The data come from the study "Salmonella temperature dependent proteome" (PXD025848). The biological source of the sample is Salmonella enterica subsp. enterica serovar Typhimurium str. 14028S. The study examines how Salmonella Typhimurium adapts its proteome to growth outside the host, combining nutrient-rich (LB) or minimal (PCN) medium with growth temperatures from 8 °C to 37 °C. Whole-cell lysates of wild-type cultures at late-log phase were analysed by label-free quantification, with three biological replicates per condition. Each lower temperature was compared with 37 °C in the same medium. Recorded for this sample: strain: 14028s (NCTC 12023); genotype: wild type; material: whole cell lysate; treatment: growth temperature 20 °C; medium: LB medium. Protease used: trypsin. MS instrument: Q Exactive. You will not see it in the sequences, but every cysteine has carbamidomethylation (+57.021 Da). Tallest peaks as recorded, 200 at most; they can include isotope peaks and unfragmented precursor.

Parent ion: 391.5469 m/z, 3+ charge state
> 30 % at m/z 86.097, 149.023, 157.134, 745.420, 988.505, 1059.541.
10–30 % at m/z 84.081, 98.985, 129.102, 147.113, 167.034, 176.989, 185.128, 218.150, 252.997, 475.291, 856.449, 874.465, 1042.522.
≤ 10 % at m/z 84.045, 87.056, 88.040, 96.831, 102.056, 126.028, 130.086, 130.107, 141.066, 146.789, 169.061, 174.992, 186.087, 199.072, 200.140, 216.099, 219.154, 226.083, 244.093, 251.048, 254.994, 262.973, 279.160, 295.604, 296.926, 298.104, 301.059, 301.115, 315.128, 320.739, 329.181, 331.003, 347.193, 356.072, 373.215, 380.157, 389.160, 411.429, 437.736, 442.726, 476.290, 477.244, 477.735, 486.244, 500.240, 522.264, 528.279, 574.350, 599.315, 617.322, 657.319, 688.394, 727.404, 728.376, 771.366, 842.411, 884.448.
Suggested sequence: LANEGNVKEAK (confidence 99%)
Modifications: none
Theoretical neutral mass: 1171.6197 Da
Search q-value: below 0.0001
Observed mass: 1171.619 Da
Order not fixed by the main ion series: none
Matched peaks: 147.11 y1, 218.15 y2, 347.19 y3, 475.29 y4, 574.35 y5, 688.39 y6, 745.42 y7, 373.22 y7++, 874.47 y8, 437.74 y8++, 988.51 y9, 1059.54 y10, 185.13 b2, 129.10 y1-H2O, 130.09 y1-NH3, 200.14 y2-H2O, 329.18 y3-H2O, 727.40 y7-H2O, 856.45 y8-H2O, 486.24 y9-NH3++, 1042.52 y10-NH3, 157.13 a2, 186.09 internal-AN, 216.10 internal-NE-CO, 226.08 internal-NE-H2O, 244.09 internal-NE, 301.12 internal-NEG, 315.13 internal-ANE, 84.05 imm(E-H2O), 84.08 imm(K-NH3), 86.10 imm(L/I), 87.06 imm(N), 102.06 imm(E), 130.11 y1-H2O 13C, 219.15 y2 13C, 476.29 y4 13C